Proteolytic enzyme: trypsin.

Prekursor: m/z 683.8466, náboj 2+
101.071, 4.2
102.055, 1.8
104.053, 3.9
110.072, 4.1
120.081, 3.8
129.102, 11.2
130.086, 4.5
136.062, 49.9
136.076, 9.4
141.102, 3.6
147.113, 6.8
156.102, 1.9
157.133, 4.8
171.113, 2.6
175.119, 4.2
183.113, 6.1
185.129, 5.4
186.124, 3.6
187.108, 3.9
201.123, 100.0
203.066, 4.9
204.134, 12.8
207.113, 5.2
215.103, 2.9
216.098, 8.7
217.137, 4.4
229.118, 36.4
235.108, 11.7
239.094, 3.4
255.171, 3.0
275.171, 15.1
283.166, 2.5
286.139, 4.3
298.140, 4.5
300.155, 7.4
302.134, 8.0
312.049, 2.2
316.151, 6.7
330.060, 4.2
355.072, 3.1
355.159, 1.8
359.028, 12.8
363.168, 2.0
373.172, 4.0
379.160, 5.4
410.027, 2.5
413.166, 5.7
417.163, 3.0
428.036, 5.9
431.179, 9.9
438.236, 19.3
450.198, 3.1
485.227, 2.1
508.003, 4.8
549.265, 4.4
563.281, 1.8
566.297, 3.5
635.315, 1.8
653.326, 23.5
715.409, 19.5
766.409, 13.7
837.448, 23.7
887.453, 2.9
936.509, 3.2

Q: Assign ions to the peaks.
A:
147.113	y1 +K
204.134	y2 +G
275.171	y3 +A
438.236	y4 +Y
566.297	y5 +Q
653.326	y6 +S
766.409	y7 +L
837.448	y8 +A
936.509	y9 +V
229.118	b2 +DL
316.151	b3 +S
431.179	b4 +D
129.102	y1-H2O
130.086	y1-NH3
186.124	y2-H2O
187.108	y2-NH3
549.265	y5-NH3
635.315	y6-H2O
298.140	b3-H2O
413.166	b4-H2O
201.123	a2
157.133	int AL-CO
171.113	int VA
185.129	int AL
203.066	int SD
207.113	int YA-CO
215.103	int DV
216.098	int SQ
235.108	int YA
286.139	int DVA
302.134	int SDV
363.168	int QYA
373.172	int SDVA
379.160	int SQY
450.198	int SQYA
101.071	immonium Q
136.076	immonium Y

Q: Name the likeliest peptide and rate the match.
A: DLSDVALSQYAGK 0.99

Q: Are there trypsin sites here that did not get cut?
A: None.